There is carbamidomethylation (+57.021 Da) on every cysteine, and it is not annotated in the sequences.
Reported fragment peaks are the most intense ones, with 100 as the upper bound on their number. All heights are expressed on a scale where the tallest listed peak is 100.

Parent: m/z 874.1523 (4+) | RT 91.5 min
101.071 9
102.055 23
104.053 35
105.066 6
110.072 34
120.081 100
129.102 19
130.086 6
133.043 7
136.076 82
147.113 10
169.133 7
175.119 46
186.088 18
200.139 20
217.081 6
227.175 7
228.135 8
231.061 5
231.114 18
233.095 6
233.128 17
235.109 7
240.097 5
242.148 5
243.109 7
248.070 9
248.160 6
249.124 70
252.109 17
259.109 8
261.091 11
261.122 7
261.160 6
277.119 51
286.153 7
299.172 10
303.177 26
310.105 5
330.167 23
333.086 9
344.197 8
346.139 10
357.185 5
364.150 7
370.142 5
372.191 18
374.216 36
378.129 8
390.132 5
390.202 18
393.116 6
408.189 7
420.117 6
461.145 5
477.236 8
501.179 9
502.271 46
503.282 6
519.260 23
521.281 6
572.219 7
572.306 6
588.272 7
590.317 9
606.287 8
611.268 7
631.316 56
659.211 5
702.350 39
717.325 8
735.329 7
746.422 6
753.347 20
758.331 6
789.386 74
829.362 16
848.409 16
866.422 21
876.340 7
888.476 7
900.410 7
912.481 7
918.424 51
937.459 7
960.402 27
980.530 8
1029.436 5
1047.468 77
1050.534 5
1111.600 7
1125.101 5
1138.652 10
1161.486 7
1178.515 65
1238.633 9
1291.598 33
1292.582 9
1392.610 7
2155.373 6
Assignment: EFIFSELLANLYSCGDQNTLMEESAEQAQR
Assignment confidence: 99%
Alternative assignments: none found
Modified residues: only the fixed ones | Precursor error: -0.4 ppm | Source protein: Dynamin-1 (Dnm1, P39053) | Species: Mus musculus | Measured neutral mass: 3492.580 Da | Order not fixed by the main ion series: E1-F2, F4-E6, L8-A9, N10-T19
Fragment assignments:
ion	m/z
Imm-Q	101.07
a(1)	102.06
Imm-M	104.05
Imm-F	120.08
Imm-C(cam)	133.04
Imm-Y	136.08
y(1)	175.12
int(AN)	186.09
int(NL-CO)	200.14
int(SE)	217.08
int(LL)	227.18
int(NL)	228.14
int(ME-CO)	233.10
int(FS)	235.11
int(QN)	243.11
int(SC)	248.07
a(2)	249.12
b(2)-H2O	259.11
int(ME)	261.09
int(FI)	261.16
b(2)	277.12
y(2)-NH3	286.15
int(LAN)	299.17
y(2)	303.18
int(SEL)	330.17
int(CGD)	333.09
int(FSE-H2O)	346.14
y(3)-NH3	357.19
int(FSE)	364.15
b(3)-H2O	372.19
y(3)	374.22
int(MEE)	390.13
b(3)	390.20
int(SCGD)	420.12
int(CGDQ)	461.15
int(IFSE)	477.24
y(4)	502.27
b(4)-H2O	519.26
b(5)-H2O	606.29
y(5)	631.32
y(6)	702.35
b(6)-H2O	735.33
b(6)	753.35
y(7)	789.39
b(7)-H2O	848.41
b(7)	866.42
y(8)-H2O	900.41
y(8)	918.42
y(9)	1047.47
b(9)	1050.53
y(10)-NH3	1161.49
y(10)	1178.52
y(11)	1291.60
Probably co-isolated: HNIMDFAMPYFIQVMKEYLTK, 3+, precursor 873.77. Ions: y(1) 147.11, y(2) 248.16, b(2) 252.11, b(6) 758.33, b(7) 829.36, y(7) 912.48, b(8) 960.40

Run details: Sample organism: Mus musculus. Sample conditions: strain: C57BL/6J; material: hippocampus; time: 7 days after status epilepticus induction. The peptides result from digestion with trypsin. Instrument: Q Exactive.